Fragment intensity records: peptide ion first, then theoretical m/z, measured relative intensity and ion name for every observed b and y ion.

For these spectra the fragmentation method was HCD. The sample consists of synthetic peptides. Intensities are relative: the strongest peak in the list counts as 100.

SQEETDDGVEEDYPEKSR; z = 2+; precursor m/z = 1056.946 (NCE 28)
175.119 11 y1
216.098 45 b2
262.151 18 y2
345.140 29 b3
390.246 21 y3
474.183 18 b4
519.289 8 y4
575.231 9 b5
616.341 94 y5
690.258 14 b6
712.320 16 y12(2+)
779.405 100 y6
805.285 28 b7
820.358 26 y14(2+)
884.879 37 y15(2+)
894.432 30 y7
949.400 52 y16(2+)
961.375 11 b9
1023.474 35 y8
1152.517 84 y9
1251.585 16 y10
1308.607 95 y11
1334.487 17 b12
1423.634 46 y12
1538.661 39 y13
1639.708 35 y14
1768.751 13 y15

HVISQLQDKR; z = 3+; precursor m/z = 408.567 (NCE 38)
175.119 79 y1
237.135 64 b2
303.214 100 y2
350.219 31 b3
418.241 14 y3
437.251 14 b4
437.741 6 y7(2+)
546.299 27 y4
565.309 18 b5
659.383 16 y5
874.474 15 y7

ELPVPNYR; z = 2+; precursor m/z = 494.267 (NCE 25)
175.119 1 y1
243.134 11 b2
275.143 8 y4(2+)
324.677 1 y5(2+)
338.182 1 y2
340.187 2 b3
373.203 81 y6(2+)
429.745 2 y7(2+)
439.255 1 b4
452.225 1 y3
549.278 100 y4
648.346 5 y5
745.399 68 y6

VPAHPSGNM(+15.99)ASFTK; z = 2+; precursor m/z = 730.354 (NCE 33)
147.113 17 y1
197.128 13 b2
248.160 17 y2
268.166 9 b3
405.224 52 b4
482.261 8 y4
528.245 14 y10(2+)
589.309 6 b6
596.774 17 y11(2+)
680.819 35 y13(2+)
958.430 12 y9
1055.483 100 y10
1192.542 8 y11